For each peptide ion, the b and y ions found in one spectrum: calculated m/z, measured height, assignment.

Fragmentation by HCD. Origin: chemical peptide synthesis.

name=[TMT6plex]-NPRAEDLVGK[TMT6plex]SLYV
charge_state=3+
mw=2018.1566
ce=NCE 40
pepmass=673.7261
1222.724[100] y9
1181.648[300] b9
1124.626[300] b8
1107.698[800] y8
1025.558[400] b7
994.613[400] y7
912.474[1100] b6
895.545[900] y6
838.483[500] y13(2+)
813.472[500] b11(2+)
797.447[200] b5
769.956[400] b10(2+)
668.404[200] b4
597.367[200] b3
591.327[300] b9(2+)
562.817[500] b8(2+)
513.282[800] b7(2+)
456.740[10000] b6(2+)
399.227[1200] b5(2+)
344.213[2300] b1
299.187[1000] b3(2+)
281.150[900] y2
118.086[200] y1

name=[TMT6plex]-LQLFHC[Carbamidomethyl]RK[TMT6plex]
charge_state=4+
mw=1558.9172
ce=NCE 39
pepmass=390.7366
731.465[100] b4
692.407[100] y3
609.342[100] y7(2+)
584.397[1400] b3
545.313[1500] y6(2+)
488.771[6401] y5(2+)
471.313[9800] b2
415.237[9502] y4(2+)
376.276[2200] y1
346.707[3501] y3(2+)
343.254[10000] b1
326.183[100] y5(3+)
277.160[1300] y4(3+)
266.692[300] y2(2+)

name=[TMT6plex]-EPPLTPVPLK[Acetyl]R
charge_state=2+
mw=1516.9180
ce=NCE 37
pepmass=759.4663
1159.720[5098] y10
1062.667[1801] y9
965.614[900] y8
963.571[600] b7
852.530[1300] y7
767.450[1200] b5
751.482[4399] y6
666.402[800] b4
654.430[200] y5
580.364[2400] y10(2+)
555.361[2400] y4
456.266[1500] b2
359.213[10000] b1
345.224[300] y2
175.119[2400] y1